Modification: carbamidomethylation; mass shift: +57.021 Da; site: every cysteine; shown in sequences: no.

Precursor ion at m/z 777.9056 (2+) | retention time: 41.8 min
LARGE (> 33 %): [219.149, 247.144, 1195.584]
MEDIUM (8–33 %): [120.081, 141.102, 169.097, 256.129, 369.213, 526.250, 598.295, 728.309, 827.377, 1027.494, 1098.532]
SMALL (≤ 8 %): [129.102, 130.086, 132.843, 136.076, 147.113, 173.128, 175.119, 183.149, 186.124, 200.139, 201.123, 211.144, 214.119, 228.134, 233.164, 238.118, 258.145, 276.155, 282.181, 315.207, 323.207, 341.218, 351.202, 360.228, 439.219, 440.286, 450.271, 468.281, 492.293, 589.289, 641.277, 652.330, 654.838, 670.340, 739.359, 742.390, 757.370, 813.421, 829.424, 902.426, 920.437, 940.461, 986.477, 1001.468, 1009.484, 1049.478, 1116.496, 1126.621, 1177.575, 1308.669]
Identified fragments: 147.11 [y1+ +K]; 276.16 [y2+ +E]; 439.22 [y3+ +Y]; 526.25 [y4+ +S]; 641.28 [y5+ +D]; 728.31 [y6+ +S]; 827.38 [y7+ +V]; 940.46 [y8+ +L]; 1027.49 [y9+ +S]; 1098.53 [y10+ +A]; 1195.58 [y11+ +P]; 598.30 [y11++]; 1308.67 [y12+ +I]; 654.84 [y12++]; 247.14 [b2+ +VF]; 360.23 [b3+ +I]; 129.10 [y1-H2O+]; 130.09 [y1-NH3+]; 258.15 [y2-H2O+]; 1009.48 [y9-H2O+]; 1177.58 [y11-H2O+]; 589.29 [y11-H2O++]; 219.15 [a2+]; 141.10 [internal PA-CO]; 169.10 [internal PA]; 173.13 [internal SL-CO]; 183.15 [internal IP-CO]; 201.12 [internal SL]; 211.14 [internal IP]; 238.12 [internal PAS-H2O]; 256.13 [internal PAS]; 282.18 [internal IPA]; 369.21 [internal IPAS]; 468.28 [internal PASLV]; 120.08 [imm F]; 136.08 [imm Y]
Likeliest peptide: VFIPASLVSDSYEK 99%
Elemental formula: C72H111N15O23
Calculated mass: 1553.7977 Da
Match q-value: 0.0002
Source protein: 30S ribosomal protein S1 (rps1, C7GDH9)
Location: 131-144
Observed mass: 1553.797 Da
Residues the ladder does not order: V1-F2

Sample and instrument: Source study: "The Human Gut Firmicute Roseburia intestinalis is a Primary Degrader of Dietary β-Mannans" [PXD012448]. The sample originates from Roseburia intestinalis L1-82. Proteolytic enzyme: trypsin. Note that the data were acquired on Q Exactive with HCD fragmentation.